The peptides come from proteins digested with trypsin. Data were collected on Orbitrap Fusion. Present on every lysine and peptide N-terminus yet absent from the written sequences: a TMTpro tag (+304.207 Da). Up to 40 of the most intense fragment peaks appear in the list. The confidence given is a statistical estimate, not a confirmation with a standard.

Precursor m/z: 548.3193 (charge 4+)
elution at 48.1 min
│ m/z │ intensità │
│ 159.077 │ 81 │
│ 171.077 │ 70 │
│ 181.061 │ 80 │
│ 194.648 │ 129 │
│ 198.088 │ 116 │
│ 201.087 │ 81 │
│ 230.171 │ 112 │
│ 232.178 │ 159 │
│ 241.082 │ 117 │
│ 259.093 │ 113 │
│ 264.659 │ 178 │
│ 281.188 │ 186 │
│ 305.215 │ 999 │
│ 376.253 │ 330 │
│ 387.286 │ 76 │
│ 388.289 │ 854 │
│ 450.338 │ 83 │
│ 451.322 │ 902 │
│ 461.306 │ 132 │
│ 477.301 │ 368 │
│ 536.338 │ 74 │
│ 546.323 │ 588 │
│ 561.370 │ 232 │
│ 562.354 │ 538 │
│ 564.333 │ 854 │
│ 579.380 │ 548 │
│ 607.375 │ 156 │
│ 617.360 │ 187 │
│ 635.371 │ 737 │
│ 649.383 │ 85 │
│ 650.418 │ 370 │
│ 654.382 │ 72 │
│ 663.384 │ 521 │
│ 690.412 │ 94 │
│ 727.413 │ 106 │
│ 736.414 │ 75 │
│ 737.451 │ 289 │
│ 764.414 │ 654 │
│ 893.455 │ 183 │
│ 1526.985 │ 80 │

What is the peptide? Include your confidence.
ATSAEEKQSAQK
Probability: 0.99
Other possibilities: none

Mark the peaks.
mz,ion
159.077,int. SA
201.087,int. AE
241.082,int. EE-H2O
259.093,int. EE
305.215,cleaved tag
376.253,b1
451.322,y1
477.301,b2
536.338,a3
546.323,b3-H2O
561.370,y2-H2O
562.354,y2-NH3
564.333,b3
579.380,y2
607.375,a4
617.360,b4-H2O
635.371,b4
650.418,y3
654.382,b7-H2O 2+
663.384,b7 2+
690.412,int. EKQ
727.413,b8 2+
736.414,a5
737.451,y4
764.414,b5
893.455,b6

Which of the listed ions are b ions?
b1, b2, b3, b4, b5, b6, b7 and b8.

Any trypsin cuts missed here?
The enzyme failed to cut after K7, giving a count of 1.